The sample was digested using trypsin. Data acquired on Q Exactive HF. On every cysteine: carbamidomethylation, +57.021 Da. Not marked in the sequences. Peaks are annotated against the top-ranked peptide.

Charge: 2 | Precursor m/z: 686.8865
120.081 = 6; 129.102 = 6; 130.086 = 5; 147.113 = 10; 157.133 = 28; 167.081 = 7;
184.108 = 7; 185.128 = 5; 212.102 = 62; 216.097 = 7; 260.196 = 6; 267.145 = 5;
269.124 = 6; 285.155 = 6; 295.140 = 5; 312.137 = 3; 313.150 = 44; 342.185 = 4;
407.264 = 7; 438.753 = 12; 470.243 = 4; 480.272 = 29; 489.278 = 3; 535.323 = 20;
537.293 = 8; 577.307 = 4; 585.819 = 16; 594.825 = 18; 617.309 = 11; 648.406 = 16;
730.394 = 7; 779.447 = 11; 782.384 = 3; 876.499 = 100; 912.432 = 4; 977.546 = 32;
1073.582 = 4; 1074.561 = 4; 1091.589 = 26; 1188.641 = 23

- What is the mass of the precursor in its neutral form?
  Multiplying (m/z − 1.00728) by 2 gives a neutral mass of 1371.758 Da.

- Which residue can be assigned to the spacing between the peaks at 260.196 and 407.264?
  With a residue mass of 147.068, phenylalanine (F) matches the gap of 147.068.

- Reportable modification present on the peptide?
  None to report.

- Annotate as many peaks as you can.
  147.113 → y1
260.196 → y2
407.264 → y3
535.323 → y5
648.406 → y6
779.447 → y7
876.499 → y8
438.753 → y8(2+)
977.546 → y9
489.278 → y9(2+)
1091.589 → y10
1188.641 → y11
594.825 → y11(2+)
185.128 → b2
129.102 → y1-H2O
130.086 → y1-NH3
480.272 → y9-H2O(2+)
1073.582 → y10-H2O
1074.561 → y10-NH3
537.293 → y10-H2O(2+)
585.819 → y11-H2O(2+)
157.133 → a2
184.108 → internal PN-CO
212.102 → internal PN
216.097 → internal NT
295.140 → internal PNT-H2O
313.150 → internal PNT
342.185 → internal PML
470.243 → internal PMLGA
617.309 → internal PMLGAF
120.081 → immonium F

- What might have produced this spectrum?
  AIPNTPMLGAFIK (confidence 99%)